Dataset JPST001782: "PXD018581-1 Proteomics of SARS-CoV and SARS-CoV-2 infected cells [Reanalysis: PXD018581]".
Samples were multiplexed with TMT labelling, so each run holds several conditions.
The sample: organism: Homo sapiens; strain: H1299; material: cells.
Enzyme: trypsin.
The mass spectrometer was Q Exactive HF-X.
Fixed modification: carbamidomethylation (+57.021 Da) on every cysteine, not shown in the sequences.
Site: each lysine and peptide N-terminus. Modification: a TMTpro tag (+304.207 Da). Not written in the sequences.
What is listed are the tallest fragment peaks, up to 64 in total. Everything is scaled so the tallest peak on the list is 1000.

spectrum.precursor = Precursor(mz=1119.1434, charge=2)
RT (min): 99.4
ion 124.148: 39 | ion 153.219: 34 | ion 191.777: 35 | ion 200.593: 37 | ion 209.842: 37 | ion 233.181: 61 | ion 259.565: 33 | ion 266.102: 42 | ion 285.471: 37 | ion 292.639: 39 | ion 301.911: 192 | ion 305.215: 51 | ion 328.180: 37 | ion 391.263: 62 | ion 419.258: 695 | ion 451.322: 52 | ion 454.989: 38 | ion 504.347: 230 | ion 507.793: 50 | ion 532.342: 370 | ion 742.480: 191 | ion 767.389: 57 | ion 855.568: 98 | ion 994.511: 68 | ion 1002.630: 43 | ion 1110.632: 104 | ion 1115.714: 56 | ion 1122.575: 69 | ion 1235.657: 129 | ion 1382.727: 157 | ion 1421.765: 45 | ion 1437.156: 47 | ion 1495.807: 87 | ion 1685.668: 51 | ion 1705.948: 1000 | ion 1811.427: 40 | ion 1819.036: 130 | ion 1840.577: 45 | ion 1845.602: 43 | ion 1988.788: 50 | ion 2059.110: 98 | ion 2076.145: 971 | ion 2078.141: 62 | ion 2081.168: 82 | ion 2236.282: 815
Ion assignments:
ion	m/z
y7	767.389
y9 +NI	994.511
y10 +Q	1122.575
y11 +L	1235.657
y12 +F	1382.727
y13 +L	1495.807
y15 +PL	1705.948
y16 +I	1819.036
b1 +N	419.258
b2 +I	532.342
b4 +PL	742.480
b5 +L	855.568
b6 +F	1002.630
b7 +L	1115.714
a1	391.263
a2	504.347
prec-NH3^2	1110.632
cleaved tag	305.215
Interpretation: NIPLLFLQNITGFMVGR
P(correct): 99%
Not ruled out: none
Share of listed intensity explained: 54%
Precursor neutral mass: 2236.272 Da
Order not fixed by the main ion series: P3-L4, N9-I10, T11-R17